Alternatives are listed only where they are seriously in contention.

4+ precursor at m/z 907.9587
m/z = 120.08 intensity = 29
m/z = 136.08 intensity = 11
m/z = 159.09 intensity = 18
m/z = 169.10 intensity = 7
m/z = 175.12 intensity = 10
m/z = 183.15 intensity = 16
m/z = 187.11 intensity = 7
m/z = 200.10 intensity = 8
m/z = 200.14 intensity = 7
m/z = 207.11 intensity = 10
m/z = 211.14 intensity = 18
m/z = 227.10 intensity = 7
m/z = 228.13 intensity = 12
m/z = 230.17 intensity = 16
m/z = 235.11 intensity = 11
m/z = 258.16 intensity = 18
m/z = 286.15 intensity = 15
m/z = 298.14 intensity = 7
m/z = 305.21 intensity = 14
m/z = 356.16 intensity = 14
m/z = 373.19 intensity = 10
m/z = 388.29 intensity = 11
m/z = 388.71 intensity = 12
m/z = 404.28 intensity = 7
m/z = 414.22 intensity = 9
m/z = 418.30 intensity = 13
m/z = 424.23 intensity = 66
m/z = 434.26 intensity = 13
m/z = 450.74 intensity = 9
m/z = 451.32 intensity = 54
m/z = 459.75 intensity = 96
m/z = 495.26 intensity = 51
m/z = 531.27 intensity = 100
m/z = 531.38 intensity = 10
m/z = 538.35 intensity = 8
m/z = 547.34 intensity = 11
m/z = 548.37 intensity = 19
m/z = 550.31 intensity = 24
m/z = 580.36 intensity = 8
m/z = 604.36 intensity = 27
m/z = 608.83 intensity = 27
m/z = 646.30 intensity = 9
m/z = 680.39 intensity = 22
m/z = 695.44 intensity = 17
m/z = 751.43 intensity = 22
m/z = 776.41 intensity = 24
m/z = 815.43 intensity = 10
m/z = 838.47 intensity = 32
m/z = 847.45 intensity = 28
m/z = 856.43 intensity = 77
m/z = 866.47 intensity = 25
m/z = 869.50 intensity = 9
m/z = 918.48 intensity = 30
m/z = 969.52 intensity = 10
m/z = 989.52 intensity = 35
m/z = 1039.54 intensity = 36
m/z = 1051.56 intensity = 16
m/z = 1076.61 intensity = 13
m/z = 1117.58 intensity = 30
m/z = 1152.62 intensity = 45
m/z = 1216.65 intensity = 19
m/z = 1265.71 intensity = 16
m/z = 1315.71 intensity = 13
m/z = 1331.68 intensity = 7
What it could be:
1. [TMTpro]-ELGFSSNLLC[Carbamidomethyl]SSC[Carbamidomethyl]DLLGQFNLLPLDPVC[Carbamidomethyl]R (prob. 90%)
PTMs: a TMTpro tag on the N-terminus, carbamidomethylation on C10, carbamidomethylation on C13 and carbamidomethylation on C28; Formula: C152[13C]7H255N39[15N]2O49S3; Monoisotopic mass: 3627.8060 Da; Error: -0.1 ppm; Backbone bonds with an ion: 13 of 28; From protein: Selenoprotein F (Selenof, Q9ERR7); Protein positions: 40-68; Species: Mus musculus; Neutral mass: 3627.806 Da; Order taken from the database: S6-N7, C10-L21, P23-L24, P26-C28
Matched peaks:
m/z = 120.08 intensity = 29 ann = immonium F
m/z = 136.08 intensity = 11 ann = n/a
m/z = 159.09 intensity = 18 ann = n/a
m/z = 169.10 intensity = 7 ann = n/a
m/z = 175.12 intensity = 10 ann = y1
m/z = 183.15 intensity = 16 ann = n/a
m/z = 187.11 intensity = 7 ann = n/a
m/z = 200.10 intensity = 8 ann = n/a
m/z = 200.14 intensity = 7 ann = n/a
m/z = 207.11 intensity = 10 ann = n/a
m/z = 211.14 intensity = 18 ann = n/a
m/z = 227.10 intensity = 7 ann = n/a
m/z = 228.13 intensity = 12 ann = n/a
m/z = 230.17 intensity = 16 ann = n/a
m/z = 235.11 intensity = 11 ann = n/a
m/z = 258.16 intensity = 18 ann = n/a
m/z = 286.15 intensity = 15 ann = n/a
m/z = 298.14 intensity = 7 ann = n/a
m/z = 305.21 intensity = 14 ann = whole tag
m/z = 356.16 intensity = 14 ann = n/a
m/z = 373.19 intensity = 10 ann = n/a
m/z = 388.29 intensity = 11 ann = n/a
m/z = 388.71 intensity = 12 ann = n/a
m/z = 404.28 intensity = 7 ann = n/a
m/z = 414.22 intensity = 9 ann = n/a
m/z = 418.30 intensity = 13 ann = n/a
m/z = 424.23 intensity = 66 ann = n/a
m/z = 434.26 intensity = 13 ann = b1
m/z = 450.74 intensity = 9 ann = n/a
m/z = 451.32 intensity = 54 ann = n/a
m/z = 459.75 intensity = 96 ann = n/a
m/z = 495.26 intensity = 51 ann = n/a
m/z = 531.27 intensity = 100 ann = y4
m/z = 531.38 intensity = 10 ann = n/a
m/z = 538.35 intensity = 8 ann = n/a
m/z = 547.34 intensity = 11 ann = b2
m/z = 548.37 intensity = 19 ann = n/a
m/z = 550.31 intensity = 24 ann = n/a
m/z = 580.36 intensity = 8 ann = n/a
m/z = 604.36 intensity = 27 ann = b3
m/z = 608.83 intensity = 27 ann = n/a
m/z = 646.30 intensity = 9 ann = y5
m/z = 680.39 intensity = 22 ann = n/a
m/z = 695.44 intensity = 17 ann = n/a
m/z = 751.43 intensity = 22 ann = b4
m/z = 776.41 intensity = 24 ann = n/a
m/z = 815.43 intensity = 10 ann = n/a
m/z = 838.47 intensity = 32 ann = b5
m/z = 847.45 intensity = 28 ann = n/a
m/z = 856.43 intensity = 77 ann = y7
m/z = 866.47 intensity = 25 ann = n/a
m/z = 869.50 intensity = 9 ann = n/a
m/z = 918.48 intensity = 30 ann = n/a
m/z = 969.52 intensity = 10 ann = y8
m/z = 989.52 intensity = 35 ann = n/a
m/z = 1039.54 intensity = 36 ann = b7
m/z = 1051.56 intensity = 16 ann = n/a
m/z = 1076.61 intensity = 13 ann = n/a
m/z = 1117.58 intensity = 30 ann = n/a
m/z = 1152.62 intensity = 45 ann = b8
m/z = 1216.65 intensity = 19 ann = n/a
m/z = 1265.71 intensity = 16 ann = b9
m/z = 1315.71 intensity = 13 ann = n/a
m/z = 1331.68 intensity = 7 ann = n/a

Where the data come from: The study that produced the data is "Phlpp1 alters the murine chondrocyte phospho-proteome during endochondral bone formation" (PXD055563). The sample is from Mus musculus. The sample: material: chondrocytes; extract: total protein (unenriched); fraction: 04. Proteolysis was carried out with trypsin. The mass spectrometer used for acquisition was Orbitrap Fusion Lumos.